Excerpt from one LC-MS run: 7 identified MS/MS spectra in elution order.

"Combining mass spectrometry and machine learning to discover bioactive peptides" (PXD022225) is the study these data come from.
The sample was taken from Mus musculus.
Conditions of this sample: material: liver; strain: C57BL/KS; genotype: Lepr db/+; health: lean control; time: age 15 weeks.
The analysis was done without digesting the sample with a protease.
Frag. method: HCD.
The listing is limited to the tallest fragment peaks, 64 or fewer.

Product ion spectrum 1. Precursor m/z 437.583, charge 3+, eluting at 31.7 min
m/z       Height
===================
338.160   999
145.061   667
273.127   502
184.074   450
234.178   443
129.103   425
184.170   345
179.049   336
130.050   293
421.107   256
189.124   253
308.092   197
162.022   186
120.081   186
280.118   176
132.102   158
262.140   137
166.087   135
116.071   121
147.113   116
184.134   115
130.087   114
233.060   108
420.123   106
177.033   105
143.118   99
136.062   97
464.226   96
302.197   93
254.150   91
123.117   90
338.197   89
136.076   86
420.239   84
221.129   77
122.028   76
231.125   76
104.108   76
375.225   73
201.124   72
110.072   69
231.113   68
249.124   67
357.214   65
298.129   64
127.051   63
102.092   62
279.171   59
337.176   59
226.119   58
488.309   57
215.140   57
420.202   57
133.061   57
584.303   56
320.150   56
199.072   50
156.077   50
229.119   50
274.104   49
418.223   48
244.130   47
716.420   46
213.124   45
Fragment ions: 129.10 (y1-H2O), 262.14 (y2), 147.11 (y1), 130.09 (y1-NH3), 464.23 (b4-H2O), 375.23 (y3), 110.07 (imm H), 357.21 (y3-H2O), 488.31 (y4), 199.07 (b2-H2O), 244.13 (y2-H2O), 716.42 (y6)
Rank 1: TDKHIEVLIDK
Confidence: probable
Chemical formula: C58H99N15O19
Matched intensity: 14%
Backbone bonds with an ion: 5 of 10
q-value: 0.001
Protein: Sterol carrier protein 2 (Scp2, P32020)
Neutral mass: 1309.727 Da
Order not shown by the fragments: T1-I5, E6-V7

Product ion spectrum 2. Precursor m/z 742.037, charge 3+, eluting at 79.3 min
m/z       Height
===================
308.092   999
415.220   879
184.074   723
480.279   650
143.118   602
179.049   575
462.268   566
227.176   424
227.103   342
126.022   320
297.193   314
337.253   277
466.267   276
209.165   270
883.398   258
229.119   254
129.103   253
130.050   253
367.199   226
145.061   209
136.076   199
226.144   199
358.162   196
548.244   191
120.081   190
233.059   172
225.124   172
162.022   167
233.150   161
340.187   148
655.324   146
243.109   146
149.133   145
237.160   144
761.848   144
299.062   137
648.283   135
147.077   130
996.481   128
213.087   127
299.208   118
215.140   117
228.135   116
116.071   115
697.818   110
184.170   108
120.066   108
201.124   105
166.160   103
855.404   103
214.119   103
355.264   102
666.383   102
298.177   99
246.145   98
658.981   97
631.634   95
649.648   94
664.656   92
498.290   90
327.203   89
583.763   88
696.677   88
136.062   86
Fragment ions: 883.40 (b7), 130.05 (b1), 358.16 (b3), 548.24 (b9^2+), 225.12 (b2-H2O), 233.15 (y2), 761.85 (b13^2+), 648.28 (b11^2+), 996.48 (b17^2+), 215.14 (a2), 697.82 (b12^2+), 120.07 (y1), 855.40 (a7), 583.76 (b10^2+)
Rank 1: (+42.01)-SLDMKEHPDAEVQKNQVLT
Confidence: probable
Chemical formula: C94H154N26O34S
Matched intensity: 15%
Backbone bonds with an ion: 10 of 18
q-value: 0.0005
Protein: Thiopurine S-methyltransferase (Tpmt, O55060)
Neutral mass: 2223.089 Da
Order not shown by the fragments: L2-D3, M4-H7, P8-D9, K14-V17

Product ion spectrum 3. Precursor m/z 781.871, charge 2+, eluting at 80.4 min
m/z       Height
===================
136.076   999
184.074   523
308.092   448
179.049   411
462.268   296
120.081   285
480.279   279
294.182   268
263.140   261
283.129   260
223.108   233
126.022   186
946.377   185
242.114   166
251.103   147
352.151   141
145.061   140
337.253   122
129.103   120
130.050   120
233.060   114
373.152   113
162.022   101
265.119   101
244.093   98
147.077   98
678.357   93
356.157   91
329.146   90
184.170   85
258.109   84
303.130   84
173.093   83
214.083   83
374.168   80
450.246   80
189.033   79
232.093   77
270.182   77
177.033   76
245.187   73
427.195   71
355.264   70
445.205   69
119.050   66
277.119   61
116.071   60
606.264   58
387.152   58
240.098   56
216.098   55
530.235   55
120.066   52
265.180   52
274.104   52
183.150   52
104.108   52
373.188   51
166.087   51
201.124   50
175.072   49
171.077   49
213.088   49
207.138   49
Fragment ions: 136.08 (imm Y), 120.08 (imm F), 283.13 (y2), 352.15 (y3-H2O), 265.12 (y2-H2O), 147.08 (a2), 356.16 (b5-H2O), 303.13 (b4), 214.08 (b3-H2O), 374.17 (b5), 232.09 (b3), 427.20 (b6-H2O), 445.21 (b6), 216.10 (internal SGA), 120.07 (y1), 175.07 (b2)
Rank 1: SSGAAATQSLFTASYT
Confidence: probable
Chemical formula: C67H103N17O26
Matched intensity: 30%
Backbone bonds with an ion: 7 of 15
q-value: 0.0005
Protein: Fructose-bisphosphate aldolase B (Aldob, Q91Y97)
Neutral mass: 1561.727 Da
Order not shown by the fragments: T7-S14

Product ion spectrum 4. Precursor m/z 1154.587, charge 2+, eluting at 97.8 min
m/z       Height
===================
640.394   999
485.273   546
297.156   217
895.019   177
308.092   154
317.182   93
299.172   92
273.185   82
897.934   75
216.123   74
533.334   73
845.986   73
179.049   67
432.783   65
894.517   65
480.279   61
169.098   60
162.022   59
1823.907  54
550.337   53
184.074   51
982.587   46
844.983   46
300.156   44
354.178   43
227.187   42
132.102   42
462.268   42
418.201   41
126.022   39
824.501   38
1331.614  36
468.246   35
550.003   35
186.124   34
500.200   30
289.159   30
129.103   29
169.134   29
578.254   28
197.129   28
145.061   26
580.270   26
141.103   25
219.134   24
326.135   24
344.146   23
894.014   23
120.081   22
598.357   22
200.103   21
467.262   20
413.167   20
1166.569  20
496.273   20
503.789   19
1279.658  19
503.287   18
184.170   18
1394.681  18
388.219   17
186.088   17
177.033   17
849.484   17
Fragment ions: 485.27 (y5), 297.16 (internal PAQ), 317.18 (y3), 299.17 (y3-H2O), 1823.91 (b18), 300.16 (y3-NH3), 354.18 (internal PAQG), 132.10 (y1), 468.25 (y5-NH3), 500.20 (b5-H2O), 326.14 (b3-H2O), 344.15 (b3), 598.36 (y6), 413.17 (b4-H2O), 1166.57 (b11), 1279.66 (b12), 1394.68 (b13), 388.22 (y4)
Rank 1: (+42.01)-ATESSPLTTHVLDTASGLPAQGL
Confidence: probable
Chemical formula: C99H162N26O37
Matched intensity: 31%
Backbone bonds with an ion: 9 of 22
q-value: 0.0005
Protein: 5-hydroxyisourate hydrolase (Urah, Q9CRB3)
Neutral mass: 2307.159 Da
Order not shown by the fragments: A1-E3, S4-V11, T14-G17, Q21-G22

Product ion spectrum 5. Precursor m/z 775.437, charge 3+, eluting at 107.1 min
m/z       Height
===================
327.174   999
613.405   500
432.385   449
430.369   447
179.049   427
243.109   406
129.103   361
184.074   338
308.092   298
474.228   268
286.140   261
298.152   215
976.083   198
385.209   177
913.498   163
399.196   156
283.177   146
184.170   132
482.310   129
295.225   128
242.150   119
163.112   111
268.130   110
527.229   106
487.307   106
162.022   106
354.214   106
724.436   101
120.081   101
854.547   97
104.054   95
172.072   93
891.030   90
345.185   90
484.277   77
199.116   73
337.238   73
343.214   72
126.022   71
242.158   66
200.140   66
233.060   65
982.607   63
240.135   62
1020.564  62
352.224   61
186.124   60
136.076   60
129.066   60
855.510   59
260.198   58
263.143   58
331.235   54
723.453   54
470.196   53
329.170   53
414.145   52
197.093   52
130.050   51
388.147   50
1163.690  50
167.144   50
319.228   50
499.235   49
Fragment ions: 613.41 (y6), 243.11 (b3), 976.08 (y18^2+), 283.18 (internal PGK), 482.31 (internal PGKAK), 242.15 (internal GLA), 527.23 (b6-NH3), 354.21 (internal PGKA), 724.44 (y7-NH3), 854.55 (y8), 104.05 (imm M), 891.03 (y16^2+), 982.61 (y9), 129.07 (b2), 855.51 (y15^2+), 260.20 (y2), 331.24 (y3), 414.15 (b5-NH3)
Rank 1: AGNMGLAMKLQNLQLQPGKAKL
Confidence: probable
Chemical formula: C101H178N30O28S2
Matched intensity: 26%
Backbone bonds with an ion: 10 of 21
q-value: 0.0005
Protein: Sterol carrier protein 2 (Scp2, P32020)
Neutral mass: 2323.289 Da
Order not shown by the fragments: A1-G2, G5-L6, M8-L13, L15-Q16, P17-K19, K21-L22

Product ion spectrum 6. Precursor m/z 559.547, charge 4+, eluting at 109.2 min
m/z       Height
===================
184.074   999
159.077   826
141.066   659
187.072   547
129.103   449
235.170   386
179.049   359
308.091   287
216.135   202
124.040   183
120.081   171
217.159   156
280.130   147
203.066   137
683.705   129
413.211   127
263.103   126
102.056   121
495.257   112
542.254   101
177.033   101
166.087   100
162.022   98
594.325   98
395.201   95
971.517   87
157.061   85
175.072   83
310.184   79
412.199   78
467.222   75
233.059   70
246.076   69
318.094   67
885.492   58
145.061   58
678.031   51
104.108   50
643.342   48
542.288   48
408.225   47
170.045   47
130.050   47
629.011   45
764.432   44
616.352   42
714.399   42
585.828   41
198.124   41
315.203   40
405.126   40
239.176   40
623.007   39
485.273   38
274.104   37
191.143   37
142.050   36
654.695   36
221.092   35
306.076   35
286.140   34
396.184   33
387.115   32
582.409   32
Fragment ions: 159.08 (a2), 187.07 (b2), 120.08 (imm F), 280.13 (y2), 683.71 (y19^3+), 263.10 (y2-NH3), 102.06 (imm E), 495.26 (y4), 166.09 (y1), 594.33 (y5), 318.09 (internal SDD), 643.34 (b12^2+), 408.23 (y3), 764.43 (y7), 616.35 (y17^3+), 315.20 (internal VSK), 405.13 (internal SDDS), 274.10 (b3), 654.70 (y18^3+), 286.14 (internal DGI)
Rank 1: GESDDSILRLAKADGIVSKNF
Confidence: confident
Chemical formula: C96H159N27O34
Matched intensity: 32%
Backbone bonds with an ion: 10 of 20
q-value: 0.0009
Protein: Small ribosomal subunit protein eS21 (Rps21, Q9CQR2)
Neutral mass: 2234.159 Da
Order not shown by the fragments: G1-E2, D5-K12, A13-D14, G15-I16

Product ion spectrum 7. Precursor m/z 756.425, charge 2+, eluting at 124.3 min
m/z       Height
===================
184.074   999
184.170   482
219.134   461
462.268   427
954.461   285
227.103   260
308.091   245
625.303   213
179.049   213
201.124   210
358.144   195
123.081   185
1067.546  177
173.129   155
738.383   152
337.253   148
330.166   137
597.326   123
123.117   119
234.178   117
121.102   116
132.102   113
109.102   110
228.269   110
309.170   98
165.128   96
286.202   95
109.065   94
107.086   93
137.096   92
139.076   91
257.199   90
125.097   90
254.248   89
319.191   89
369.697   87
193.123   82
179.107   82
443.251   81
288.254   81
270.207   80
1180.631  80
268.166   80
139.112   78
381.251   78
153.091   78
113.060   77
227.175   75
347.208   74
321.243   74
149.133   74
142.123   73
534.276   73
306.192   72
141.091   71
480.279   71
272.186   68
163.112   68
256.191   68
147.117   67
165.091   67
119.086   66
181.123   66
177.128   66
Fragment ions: 219.13 (y2), 954.46 (b9), 227.10 (b2), 625.30 (b6), 201.12 (y2-H2O), 358.14 (b3), 1067.55 (b10), 738.38 (b7), 330.17 (internal ITD), 597.33 (internal PGLITD), 132.10 (y1), 443.25 (internal LITD), 1180.63 (b11), 268.17 (internal PGL), 381.25 (internal PGLI)
Rank 1: PEMPGLITDILLSL
Confidence: confident
Chemical formula: C69H118N14O21S
Matched intensity: 30%
Backbone bonds with an ion: 9 of 13
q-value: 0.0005
Neutral mass: 1510.835 Da
Order not shown by the fragments: P1-E2, P4-L6, T8-D9